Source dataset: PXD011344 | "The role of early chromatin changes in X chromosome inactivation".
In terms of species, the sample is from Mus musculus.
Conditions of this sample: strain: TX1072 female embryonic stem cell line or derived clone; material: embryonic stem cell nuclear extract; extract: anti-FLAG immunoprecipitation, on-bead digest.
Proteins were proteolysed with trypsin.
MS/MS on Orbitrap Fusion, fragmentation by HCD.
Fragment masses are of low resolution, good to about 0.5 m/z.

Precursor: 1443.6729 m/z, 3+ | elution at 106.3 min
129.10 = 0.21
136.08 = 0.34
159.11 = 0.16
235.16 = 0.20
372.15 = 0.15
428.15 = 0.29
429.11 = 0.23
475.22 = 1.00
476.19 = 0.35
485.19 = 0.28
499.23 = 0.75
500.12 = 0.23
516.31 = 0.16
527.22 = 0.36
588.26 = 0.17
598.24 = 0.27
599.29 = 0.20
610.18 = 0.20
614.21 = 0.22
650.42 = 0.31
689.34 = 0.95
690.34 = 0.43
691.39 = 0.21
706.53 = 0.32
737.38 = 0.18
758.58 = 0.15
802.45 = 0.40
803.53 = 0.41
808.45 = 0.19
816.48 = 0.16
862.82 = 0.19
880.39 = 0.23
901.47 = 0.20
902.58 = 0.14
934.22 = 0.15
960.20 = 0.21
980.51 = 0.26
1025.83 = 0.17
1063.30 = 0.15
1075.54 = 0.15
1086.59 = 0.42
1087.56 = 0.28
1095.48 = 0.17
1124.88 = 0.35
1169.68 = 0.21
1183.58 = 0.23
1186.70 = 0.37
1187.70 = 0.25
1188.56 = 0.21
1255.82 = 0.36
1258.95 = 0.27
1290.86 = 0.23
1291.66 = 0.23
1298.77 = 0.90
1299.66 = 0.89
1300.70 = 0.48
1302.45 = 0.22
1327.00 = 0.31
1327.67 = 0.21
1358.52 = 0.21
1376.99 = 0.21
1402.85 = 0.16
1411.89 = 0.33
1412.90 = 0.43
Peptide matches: {"LC[Trioxidation]YVALDFEQEM[Oxidation]ATAASSSSLEKSYELPDGQVITIGNER": "tentative"}
Peak labels:
136.08: imm(Y)
428.15: b3
475.22: y4
476.19: y4 13C
499.23: a4
527.22: b4
588.26: y5
598.24: b5
689.34: y6
690.34: y6 13C
706.53: y13^2+
802.45: y7
808.45: b7-H2O or y22^3+
901.47: y8
902.58: y8 13C
960.20: y17^2+
1086.59: y10
1087.56: y10 13C
1124.88: y20^2+
1183.58: y11-H2O
1290.86: y24^2+
1298.77: y12
1299.66: y12 13C
1376.99: y26^2+
1411.89: y13